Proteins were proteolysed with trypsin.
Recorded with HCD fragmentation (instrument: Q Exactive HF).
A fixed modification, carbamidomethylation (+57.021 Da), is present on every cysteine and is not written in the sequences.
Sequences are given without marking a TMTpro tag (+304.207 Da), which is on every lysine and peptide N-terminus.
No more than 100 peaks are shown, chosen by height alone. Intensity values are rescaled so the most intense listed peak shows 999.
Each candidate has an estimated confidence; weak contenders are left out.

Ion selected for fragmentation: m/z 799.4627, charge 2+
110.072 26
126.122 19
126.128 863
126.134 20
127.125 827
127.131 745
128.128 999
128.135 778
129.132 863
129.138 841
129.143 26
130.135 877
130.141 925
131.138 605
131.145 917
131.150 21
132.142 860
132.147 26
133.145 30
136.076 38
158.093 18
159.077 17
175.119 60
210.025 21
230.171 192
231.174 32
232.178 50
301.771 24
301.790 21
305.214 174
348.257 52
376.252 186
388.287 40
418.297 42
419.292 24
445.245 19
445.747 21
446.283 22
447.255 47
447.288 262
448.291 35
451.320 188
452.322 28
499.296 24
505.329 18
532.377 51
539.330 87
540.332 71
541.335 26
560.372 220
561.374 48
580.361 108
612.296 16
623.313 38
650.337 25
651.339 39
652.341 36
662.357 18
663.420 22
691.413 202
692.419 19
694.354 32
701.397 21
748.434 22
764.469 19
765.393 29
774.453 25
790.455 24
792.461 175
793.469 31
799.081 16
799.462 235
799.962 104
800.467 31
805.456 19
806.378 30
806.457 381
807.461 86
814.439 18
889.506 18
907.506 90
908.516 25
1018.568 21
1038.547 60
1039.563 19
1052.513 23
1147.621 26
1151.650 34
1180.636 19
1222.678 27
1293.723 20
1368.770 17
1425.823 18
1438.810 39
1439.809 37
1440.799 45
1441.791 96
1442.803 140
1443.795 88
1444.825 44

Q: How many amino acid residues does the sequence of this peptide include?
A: 9 residues in total.

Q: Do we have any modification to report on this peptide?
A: Nope.

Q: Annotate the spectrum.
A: 451.320 = y1 +K, 580.361 = y2 +E, 806.457 = y4 +PE, 907.506 = y5 +T, 1038.547 = y6 +M, 1222.678 = y8 +AI, 376.252 = b1 +A, 447.288 = b2 +A, 560.372 = b3 +I, 691.413 = b4 +M, 792.461 = b5 +T, 889.506 = b6 +P, 1018.568 = b7 +E, 445.747 = y5-NH3²⁺, 774.453 = b5-H2O, 348.257 = a1, 419.292 = a2, 532.377 = a3, 663.420 = a4, 764.469 = a5, 790.455 = prec-H2O²⁺, 799.462 = prec²⁺, 305.214 = whole tag, 126.122 = reporter ion, 126.128 = reporter ion, 126.134 = reporter ion, 127.125 = reporter ion, 127.131 = reporter ion, 128.128 = reporter ion, 128.135 = reporter ion, 129.132 = reporter ion, 129.138 = reporter ion, 129.143 = reporter ion, 130.135 = reporter ion, 130.141 = reporter ion, 131.138 = reporter ion, 131.145 = reporter ion, 131.150 = reporter ion, 132.142 = reporter ion, 132.147 = reporter ion, 133.145 = reporter ion, 448.291 = b2 iso1, 452.322 = y1 iso1, 561.374 = b3 iso1, 692.419 = b4 iso1, 793.469 = b5 iso1, 799.962 = prec²⁺ iso1, 800.467 = prec²⁺ iso2, 807.461 = y4 iso1, 908.516 = y5 iso1

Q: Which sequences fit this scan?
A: AAIMTPEEK [confident]

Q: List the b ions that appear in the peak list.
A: b1, b2, b3, b4, b5, b6 and b7.

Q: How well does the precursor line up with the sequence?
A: Theoretical m/z = 799.4594, thus error = +4.1 ppm.